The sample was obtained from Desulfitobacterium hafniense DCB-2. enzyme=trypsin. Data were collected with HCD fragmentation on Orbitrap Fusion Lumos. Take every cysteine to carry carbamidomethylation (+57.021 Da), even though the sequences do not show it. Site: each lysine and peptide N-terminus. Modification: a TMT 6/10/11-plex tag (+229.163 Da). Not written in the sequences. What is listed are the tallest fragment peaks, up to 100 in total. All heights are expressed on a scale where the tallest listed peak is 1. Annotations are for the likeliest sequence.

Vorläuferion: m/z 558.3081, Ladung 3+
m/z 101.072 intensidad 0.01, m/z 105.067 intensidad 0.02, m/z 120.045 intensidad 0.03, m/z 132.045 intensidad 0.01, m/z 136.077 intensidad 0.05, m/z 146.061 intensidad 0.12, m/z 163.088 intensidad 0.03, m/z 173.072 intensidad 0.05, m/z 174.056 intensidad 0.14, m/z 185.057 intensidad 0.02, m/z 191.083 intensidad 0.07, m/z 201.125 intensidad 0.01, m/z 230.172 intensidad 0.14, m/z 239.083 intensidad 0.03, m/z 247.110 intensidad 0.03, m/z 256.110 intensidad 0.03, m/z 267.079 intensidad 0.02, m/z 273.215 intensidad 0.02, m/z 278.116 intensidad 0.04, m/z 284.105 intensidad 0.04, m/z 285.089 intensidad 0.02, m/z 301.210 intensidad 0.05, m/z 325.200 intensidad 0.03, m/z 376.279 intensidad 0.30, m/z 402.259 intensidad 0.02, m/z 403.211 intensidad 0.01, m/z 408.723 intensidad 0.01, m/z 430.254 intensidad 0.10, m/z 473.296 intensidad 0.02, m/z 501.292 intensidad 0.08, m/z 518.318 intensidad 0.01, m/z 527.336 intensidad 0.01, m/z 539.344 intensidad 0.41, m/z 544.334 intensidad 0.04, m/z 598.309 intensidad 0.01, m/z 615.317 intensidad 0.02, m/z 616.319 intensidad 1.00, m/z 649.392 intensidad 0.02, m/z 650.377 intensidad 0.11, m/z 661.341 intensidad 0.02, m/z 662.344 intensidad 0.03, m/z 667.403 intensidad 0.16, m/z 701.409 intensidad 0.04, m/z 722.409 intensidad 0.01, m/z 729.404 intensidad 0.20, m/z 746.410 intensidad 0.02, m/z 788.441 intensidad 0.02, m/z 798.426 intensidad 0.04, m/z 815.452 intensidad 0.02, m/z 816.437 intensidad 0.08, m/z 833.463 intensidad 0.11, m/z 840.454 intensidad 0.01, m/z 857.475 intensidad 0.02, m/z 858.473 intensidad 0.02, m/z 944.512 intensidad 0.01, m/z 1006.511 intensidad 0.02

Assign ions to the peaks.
{"y1 +K": 376.279, "y2 +Y": 539.344, "y3 +Q": 667.403, "y4 +W[Trp->Kynurenin]": 857.475, "y5 +S": 944.512, "b1 +A": 301.210, "b2 +E": 430.254, "b3 +A": 501.292, "b4 +D": 616.319, "b5 +I": 729.404, "b6 +S": 816.437, "b7 +W[Trp->Kynurenin]": 1006.511, "y3-H2O": 649.392, "y3-NH3": 650.377, "y4-NH3": 840.454, "b4-H2O": 598.309, "b6-H2O": 798.426, "a1": 273.215, "a2": 402.259, "a3": 473.296, "a5": 701.409, "a6": 788.441, "internal IS": 201.125, "internal SW[Trp->Kynurenin]": 278.116, "imm. Q": 101.072, "imm. Y": 136.077, "cleaved tag": 230.172, "y4 isotope": 858.473}

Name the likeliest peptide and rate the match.
  AEADISW[Trp->Kynurenin]QYK | 0.90

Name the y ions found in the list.
y1, y2, y3, y4 and y5.

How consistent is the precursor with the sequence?
Since the calculated m/z is 558.3031, the error works out to +9.0 ppm.